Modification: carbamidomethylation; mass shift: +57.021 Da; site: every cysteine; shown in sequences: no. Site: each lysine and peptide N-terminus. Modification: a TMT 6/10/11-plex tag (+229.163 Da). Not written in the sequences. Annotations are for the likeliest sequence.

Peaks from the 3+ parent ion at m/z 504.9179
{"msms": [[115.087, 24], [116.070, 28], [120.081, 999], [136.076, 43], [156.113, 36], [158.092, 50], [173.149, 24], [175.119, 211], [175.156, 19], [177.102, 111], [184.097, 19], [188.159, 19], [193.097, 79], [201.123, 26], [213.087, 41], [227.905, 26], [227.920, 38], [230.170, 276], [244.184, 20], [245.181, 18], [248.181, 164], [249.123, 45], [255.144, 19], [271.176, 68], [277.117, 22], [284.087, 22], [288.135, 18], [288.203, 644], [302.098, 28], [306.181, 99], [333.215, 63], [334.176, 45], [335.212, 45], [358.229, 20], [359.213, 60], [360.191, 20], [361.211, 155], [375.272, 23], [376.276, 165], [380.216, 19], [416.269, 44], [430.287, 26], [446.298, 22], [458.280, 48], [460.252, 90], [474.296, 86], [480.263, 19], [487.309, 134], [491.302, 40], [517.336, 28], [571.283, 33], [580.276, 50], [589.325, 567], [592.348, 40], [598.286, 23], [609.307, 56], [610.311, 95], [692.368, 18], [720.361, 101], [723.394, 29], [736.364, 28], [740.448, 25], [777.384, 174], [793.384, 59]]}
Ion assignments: y1+ 175.119, y2+ 288.203, y4+ 460.252, y6+ 736.364, y7+ 793.384, b1+ 361.211, b2+ 474.296, b3+ 589.325, b4+ 720.361, b5+ 777.384, y1-NH3+ 158.092, y2-NH3+ 271.176, y5-H2O+ 571.283, a1+ 333.215, a2+ 446.298, a4+ 692.368, internal-FE-CO 249.123, internal-FE 277.117, internal-EGD-H2O 284.087, internal-EGD 302.098, imm F 120.081, intact tag 230.170
Plausible peptides:
#1 MIDMGFEGDIR (confidence 99%)
Mass error: +0.2 ppm; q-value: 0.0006; From protein: Probable ATP-dependent RNA helicase DDX41 (DDX41, Q9UJV9); Protein positions: 349-359; Neutral mass: 1511.732 Da

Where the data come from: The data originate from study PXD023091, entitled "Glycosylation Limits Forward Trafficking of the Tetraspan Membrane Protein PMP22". The origin of the sample is Homo sapiens. The study asks how N-glycosylation and ER quality control factors limit plasma membrane trafficking of PMP22 and its Charcot-Marie-Tooth disease variants. Myc-tagged wild type, glycosylation-deficient N41Q and unstable L16P PMP22 were expressed in HEK293 cells and co-immunoprecipitated with anti-myc beads; interacting proteins were quantified by TMT 6-plex against mock (untagged) controls. Experimental condition: strain: HEK293; material: cell lysate; treatment: anti-myc co-immunoprecipitation (PMP22 bait); extract: anti-myc immunoprecipitate; method: TMT 6-plex, MudPIT LC-MS/MS. enzyme=trypsin. Fragmentation: HCD.